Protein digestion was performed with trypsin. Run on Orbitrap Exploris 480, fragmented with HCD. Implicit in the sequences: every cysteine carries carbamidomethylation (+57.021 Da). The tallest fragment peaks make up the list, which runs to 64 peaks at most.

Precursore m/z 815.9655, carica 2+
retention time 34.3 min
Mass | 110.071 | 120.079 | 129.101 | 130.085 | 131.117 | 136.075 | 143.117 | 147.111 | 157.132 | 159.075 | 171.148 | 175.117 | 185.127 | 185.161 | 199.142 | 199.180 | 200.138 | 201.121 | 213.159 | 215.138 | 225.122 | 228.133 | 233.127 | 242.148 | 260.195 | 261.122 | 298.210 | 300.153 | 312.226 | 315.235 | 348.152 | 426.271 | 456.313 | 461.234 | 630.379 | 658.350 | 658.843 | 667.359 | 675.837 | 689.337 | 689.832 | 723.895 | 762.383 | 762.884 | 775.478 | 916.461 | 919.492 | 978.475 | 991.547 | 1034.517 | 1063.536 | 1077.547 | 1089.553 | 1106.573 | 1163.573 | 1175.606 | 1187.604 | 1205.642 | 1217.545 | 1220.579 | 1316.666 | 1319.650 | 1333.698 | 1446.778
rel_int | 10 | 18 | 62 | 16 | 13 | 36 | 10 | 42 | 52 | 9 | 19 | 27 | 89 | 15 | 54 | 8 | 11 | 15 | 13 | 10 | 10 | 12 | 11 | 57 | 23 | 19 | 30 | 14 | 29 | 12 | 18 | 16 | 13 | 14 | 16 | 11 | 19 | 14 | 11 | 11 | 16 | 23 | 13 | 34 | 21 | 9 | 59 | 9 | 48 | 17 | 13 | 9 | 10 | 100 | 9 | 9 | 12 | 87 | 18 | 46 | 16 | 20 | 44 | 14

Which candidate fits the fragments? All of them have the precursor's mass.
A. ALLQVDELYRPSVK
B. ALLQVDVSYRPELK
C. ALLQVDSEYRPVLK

It is C, ALLQVDSEYRPVLK. How many b and y ions does each candidate match? 11 for A, 12 for B and 15 for C.

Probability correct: 99%
Marked peaks: 147.111 -> y1 | 260.195 -> y2 | 456.313 -> y4 | 775.478 -> y6 | 991.547 -> y8 | 1106.573 -> y9 | 1205.642 -> y10 | 1333.698 -> y11 | 667.359 -> y11^2+ | 1446.778 -> y12 | 723.895 -> y12^2+ | 185.127 -> b2 | 298.210 -> b3 | 426.271 -> b4 | 1175.606 -> b10 | 129.101 -> y1-18 | 130.085 -> y1-17 | 1089.553 -> y9-17 | 1316.666 -> y11-17 | 658.350 -> y11-18^2+ | 658.843 -> y11-17^2+ | 157.132 -> a2 | 200.138 -> int(QV-28) | 213.159 -> int(VL) | 228.133 -> int(QV) | 242.148 -> int(LQ) | 136.075 -> imm Y